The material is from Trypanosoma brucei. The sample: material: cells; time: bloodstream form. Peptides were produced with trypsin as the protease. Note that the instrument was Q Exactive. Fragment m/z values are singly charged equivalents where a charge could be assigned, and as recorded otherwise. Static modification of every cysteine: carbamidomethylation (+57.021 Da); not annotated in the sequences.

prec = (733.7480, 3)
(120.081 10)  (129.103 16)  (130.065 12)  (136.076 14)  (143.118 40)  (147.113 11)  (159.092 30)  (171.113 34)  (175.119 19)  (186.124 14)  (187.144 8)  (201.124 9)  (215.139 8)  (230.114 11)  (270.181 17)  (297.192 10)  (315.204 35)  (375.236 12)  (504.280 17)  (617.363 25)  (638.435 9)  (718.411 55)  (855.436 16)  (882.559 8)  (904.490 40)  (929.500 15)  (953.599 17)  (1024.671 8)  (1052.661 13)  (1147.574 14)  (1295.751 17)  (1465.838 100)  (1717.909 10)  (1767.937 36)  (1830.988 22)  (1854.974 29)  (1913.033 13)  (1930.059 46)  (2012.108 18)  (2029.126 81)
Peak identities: 175.119 = y1 +R, 375.236 = y3 +TV, 504.280 = y4 +E, 617.363 = y5 +I, 718.411 = y6 +T, 904.490 = y7 +W, 1147.574 = y9 +NE, 1717.909 = y14, 1830.988 = y15 +L, 1930.059 = y16 +V, 2029.126 = y17 +V, 171.113 = b2 +AV, 270.181 = b3 +V, 638.435 = b6 +VLR, 882.559 = b8 +PF, 953.599 = b9 +A, 1052.661 = b10 +V, 1295.751 = b12 +NE, 1913.033 = y16-NH3, 2012.108 = y17-NH3, 143.118 = a2, 1024.671 = a10, 187.144 = internal-TI-CO, 201.124 = internal-TV, 215.139 = internal-TI, 120.081 = imm F, 159.092 = imm W
Candidates, best first:
1. AVVVLRPFAVNEWTIETVR	99%
Modifications: none
Elemental formula: C102H163N27O27
Mass error: +0.5 ppm
Explained intensity: 65%
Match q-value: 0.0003
Organism: Trypanosoma brucei